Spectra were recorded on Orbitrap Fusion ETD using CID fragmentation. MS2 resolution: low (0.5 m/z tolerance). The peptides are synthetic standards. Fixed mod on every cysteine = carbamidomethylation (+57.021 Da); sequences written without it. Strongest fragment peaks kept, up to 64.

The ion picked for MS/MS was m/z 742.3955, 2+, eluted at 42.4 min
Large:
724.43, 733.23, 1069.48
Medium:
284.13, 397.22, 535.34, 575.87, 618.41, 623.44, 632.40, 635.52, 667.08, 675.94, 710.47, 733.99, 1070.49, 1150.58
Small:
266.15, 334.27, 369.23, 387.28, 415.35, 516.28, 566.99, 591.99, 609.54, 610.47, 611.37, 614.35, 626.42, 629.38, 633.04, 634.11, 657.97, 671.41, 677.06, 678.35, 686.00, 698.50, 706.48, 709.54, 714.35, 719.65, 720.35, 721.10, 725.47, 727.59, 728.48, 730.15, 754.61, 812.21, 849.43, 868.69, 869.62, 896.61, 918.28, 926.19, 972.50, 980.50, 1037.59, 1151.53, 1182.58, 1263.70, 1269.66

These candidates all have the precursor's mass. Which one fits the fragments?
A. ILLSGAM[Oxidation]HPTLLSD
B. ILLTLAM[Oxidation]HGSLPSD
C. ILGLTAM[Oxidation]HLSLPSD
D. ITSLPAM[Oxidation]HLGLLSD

ITSLPAM[Oxidation]HLGLLSD, choice D.

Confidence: 99%
Peak assignments: 284.13 is b3-H2O, 334.27 is y3, 387.28 is a4, 397.22 is b4-H2O, 415.35 is b4, 535.34 is y10++, 575.87 is b11++, 591.99 is y11++, 626.42 is y12-H2O++, 632.40 is b12++, 635.52 is y12++, 675.94 is b13++, 686.00 is y13++, 733.23 is p-H2O++, 754.61 is y7, 849.43 is b8-H2O, 972.50 is y9, 980.50 is b9, 1037.59 is b10, 1069.48 is y10, 1070.49 is y10 isotope, 1150.58 is b11, 1151.53 is b11 isotope, 1182.58 is y11, 1263.70 is b12, 1269.66 is y12